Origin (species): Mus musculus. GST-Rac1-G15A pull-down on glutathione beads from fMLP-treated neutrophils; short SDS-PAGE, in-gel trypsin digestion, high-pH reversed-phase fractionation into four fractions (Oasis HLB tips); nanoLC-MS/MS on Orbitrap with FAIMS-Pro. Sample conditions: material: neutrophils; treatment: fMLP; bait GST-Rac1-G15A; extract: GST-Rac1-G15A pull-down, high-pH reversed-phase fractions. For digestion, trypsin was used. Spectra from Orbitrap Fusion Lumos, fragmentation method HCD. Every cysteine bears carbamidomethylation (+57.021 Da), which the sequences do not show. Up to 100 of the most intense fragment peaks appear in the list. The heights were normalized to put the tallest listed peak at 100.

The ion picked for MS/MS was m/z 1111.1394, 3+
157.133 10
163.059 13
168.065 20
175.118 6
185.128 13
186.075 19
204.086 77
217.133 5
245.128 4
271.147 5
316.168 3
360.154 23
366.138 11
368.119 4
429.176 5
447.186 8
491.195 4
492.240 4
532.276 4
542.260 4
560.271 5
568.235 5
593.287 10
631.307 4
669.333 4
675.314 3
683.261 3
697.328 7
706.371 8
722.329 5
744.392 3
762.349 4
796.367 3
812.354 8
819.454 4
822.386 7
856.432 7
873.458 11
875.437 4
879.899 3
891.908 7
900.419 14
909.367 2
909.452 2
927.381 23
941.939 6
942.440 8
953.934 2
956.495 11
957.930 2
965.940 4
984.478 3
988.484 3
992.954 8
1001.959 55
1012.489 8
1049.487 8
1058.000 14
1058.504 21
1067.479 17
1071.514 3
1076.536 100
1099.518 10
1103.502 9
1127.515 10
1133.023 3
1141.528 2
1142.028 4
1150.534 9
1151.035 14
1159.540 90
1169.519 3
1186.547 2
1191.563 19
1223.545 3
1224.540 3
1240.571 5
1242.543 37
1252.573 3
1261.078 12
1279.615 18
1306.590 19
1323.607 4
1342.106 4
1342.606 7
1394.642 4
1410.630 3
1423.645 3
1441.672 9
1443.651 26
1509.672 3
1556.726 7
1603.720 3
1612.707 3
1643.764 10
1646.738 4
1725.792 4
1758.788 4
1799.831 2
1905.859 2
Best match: ALMPFDSLHDDPCLLTN(+1216.42)R (confidence 90%)
Molecular formula: C137H219N27O64S2
Matched intensity: 49%
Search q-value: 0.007
Protein match: Myeloperoxidase (Mpo, P11247)
Position in protein: 349-366
Organism: Mus musculus
Measured neutral mass: 3330.396 Da
Assigned peaks:
- Y1 2+, 1159.540
- ox HexNAc, 204.086
- b11, 1242.543
- int. PFD, 360.154
- Y0 2+ isotope, 1058.504
- ox HexNAc-2H2O, 168.065
- ox HexNAc-H2O, 186.075
- Y0 2+, 1058.000
- y15 2+, 900.419
- b2, 185.128
- Y2 2+, 1261.078
- y7, 873.458
- ox HexHexNAc, 366.138
- a2, 157.133
- b10, 1127.515
- a10, 1099.518
- y9, 1103.502
- b9, 1012.489
- int. PFDS, 447.186
- Y3 2+ isotope, 1342.606
- int. PFDSLH, 697.328
- y7-NH3, 856.432
- y15-NH3 2+, 891.908
- y1, 175.118
- y10, 1240.571
- int. PF-CO, 217.133
- int. PFDSL, 560.271
- int. MPFD, 491.195
- int. HDD, 368.119
- b7, 762.349
- b8, 875.437
- b15, 1725.792
- Y3 2+, 1342.106
- y16 2+, 965.940
- int. PF, 245.128
- b3, 316.168
- b14, 1612.707
- b11-H2O, 1224.540
- y10-NH3, 1223.545
- y8, 988.484
- b6, 675.314
- y15, 1799.831